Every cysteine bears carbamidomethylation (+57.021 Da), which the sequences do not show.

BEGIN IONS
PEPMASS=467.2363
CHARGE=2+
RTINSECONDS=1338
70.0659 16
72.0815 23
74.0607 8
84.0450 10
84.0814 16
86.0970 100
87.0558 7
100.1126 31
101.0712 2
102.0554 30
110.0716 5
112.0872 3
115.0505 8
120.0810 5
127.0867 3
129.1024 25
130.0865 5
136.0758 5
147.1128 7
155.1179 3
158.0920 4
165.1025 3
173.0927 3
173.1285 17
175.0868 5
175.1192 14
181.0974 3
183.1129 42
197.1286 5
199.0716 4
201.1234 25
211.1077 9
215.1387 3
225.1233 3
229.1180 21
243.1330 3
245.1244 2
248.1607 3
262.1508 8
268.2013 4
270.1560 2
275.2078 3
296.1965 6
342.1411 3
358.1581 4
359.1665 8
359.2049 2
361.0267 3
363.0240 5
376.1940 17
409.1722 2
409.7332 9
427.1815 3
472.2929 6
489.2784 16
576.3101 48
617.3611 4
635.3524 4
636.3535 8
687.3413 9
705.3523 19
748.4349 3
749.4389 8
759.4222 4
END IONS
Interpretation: (fo)-SLESINSR, highly likely
PTMs: formylation on the N-terminus
Formula: C37H64N12O16
Monoisotopic mass: 932.4563 Da
Observed mass: 932.458 Da
Residues whose order the peaks leave open: S1-L2
Explained peaks: 84.0450 is imm E-H2O | 86.0970 is imm L/I | 87.0558 is imm N | 102.0554 is imm E | 112.0872 is imm R-NH3 | 158.0920 is y1-NH3 | 175.1192 is y1 | 201.1234 is a2 | 211.1077 is b2-H2O | 215.1387 is LE-CO internal | 225.1233 is LE-H2O internal | 229.1180 is b2 | 243.1330 is LE internal | 245.1244 is y2-NH3 | 262.1508 is y2 | 358.1581 is b3 | 359.1665 is y3-NH3 | 376.1940 is y3 | 427.1815 is b4-H2O | 489.2784 is y4 | 576.3101 is y5 | 687.3413 is y6-H2O | 705.3523 is y6

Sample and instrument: The analysed material came from Mus musculus. The sample: strain: RAW264.7; material: macrophage cell line whole-cell lysate; time: 20 minutes; extract: anti-Gpr54 immunoprecipitation, on-bead tryptic digest. Digestion enzyme: trypsin. The mass spectrometer used was Q Exactive, with HCD as the fragmentation method.